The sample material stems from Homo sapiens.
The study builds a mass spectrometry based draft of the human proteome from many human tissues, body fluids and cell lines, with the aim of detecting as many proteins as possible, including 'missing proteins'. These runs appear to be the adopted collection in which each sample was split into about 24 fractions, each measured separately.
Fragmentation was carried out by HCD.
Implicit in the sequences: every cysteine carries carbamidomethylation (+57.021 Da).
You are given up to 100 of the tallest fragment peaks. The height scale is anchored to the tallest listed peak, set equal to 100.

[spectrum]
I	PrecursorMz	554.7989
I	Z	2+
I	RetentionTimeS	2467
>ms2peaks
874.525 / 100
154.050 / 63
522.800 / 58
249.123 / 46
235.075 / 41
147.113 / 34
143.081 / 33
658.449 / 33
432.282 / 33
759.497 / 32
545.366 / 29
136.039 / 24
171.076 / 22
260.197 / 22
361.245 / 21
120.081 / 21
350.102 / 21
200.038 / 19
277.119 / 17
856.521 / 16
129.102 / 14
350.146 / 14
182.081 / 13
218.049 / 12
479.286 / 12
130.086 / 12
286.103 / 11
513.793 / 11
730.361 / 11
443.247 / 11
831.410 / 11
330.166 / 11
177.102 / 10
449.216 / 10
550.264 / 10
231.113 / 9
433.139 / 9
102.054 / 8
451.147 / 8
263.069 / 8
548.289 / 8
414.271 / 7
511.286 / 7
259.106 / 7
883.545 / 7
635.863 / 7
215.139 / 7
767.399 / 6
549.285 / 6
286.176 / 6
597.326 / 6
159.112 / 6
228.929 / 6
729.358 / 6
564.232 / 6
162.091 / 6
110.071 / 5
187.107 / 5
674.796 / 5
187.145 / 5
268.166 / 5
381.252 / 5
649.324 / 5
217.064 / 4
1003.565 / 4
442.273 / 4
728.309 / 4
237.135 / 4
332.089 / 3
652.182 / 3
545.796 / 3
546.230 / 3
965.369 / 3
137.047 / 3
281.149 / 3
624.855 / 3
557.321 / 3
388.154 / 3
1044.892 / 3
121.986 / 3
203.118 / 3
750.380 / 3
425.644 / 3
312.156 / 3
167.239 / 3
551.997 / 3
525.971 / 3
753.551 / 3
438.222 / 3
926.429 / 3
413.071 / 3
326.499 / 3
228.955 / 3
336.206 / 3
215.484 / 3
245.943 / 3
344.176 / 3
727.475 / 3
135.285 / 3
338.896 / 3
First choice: SM(+15.99)DTLLATLK (prob. 99%)
Protein: Copper transport protein ATOX1 (ATOX1, O00244)
Protein positions: 47-56
Taxon: Homo sapiens
Measured neutral mass: 1107.583 Da
Stretches of unproven order: none
Ions assigned:
m/z 874.525: y8+
m/z 522.800: prec-CH4SO++
m/z 235.075: b2+
m/z 147.113: y1+
m/z 658.449: y6+
m/z 432.282: y4+
m/z 759.497: y7+
m/z 545.366: y5+
m/z 171.076: b2-CH4SO+
m/z 260.197: y2+
m/z 361.245: y3+
m/z 350.102: b3+
m/z 856.521: y8-H2O+
m/z 129.102: y1-H2O+
m/z 479.286: y9-CH4SO++
m/z 130.086: y1-NH3+
m/z 286.103: b3-CH4SO+
m/z 443.247: DTLL internal
m/z 330.166: DTL internal
m/z 433.139: b4-H2O+
m/z 451.147: b4+
m/z 414.271: y4-H2O+
m/z 511.286: y9++
m/z 286.176: LAT internal
m/z 564.232: b5+
m/z 268.166: LAT-H2O internal
m/z 217.064: b2-H2O+
m/z 332.089: b3-H2O+
m/z 545.796: prec-H2O++
m/z 312.156: DTL-H2O internal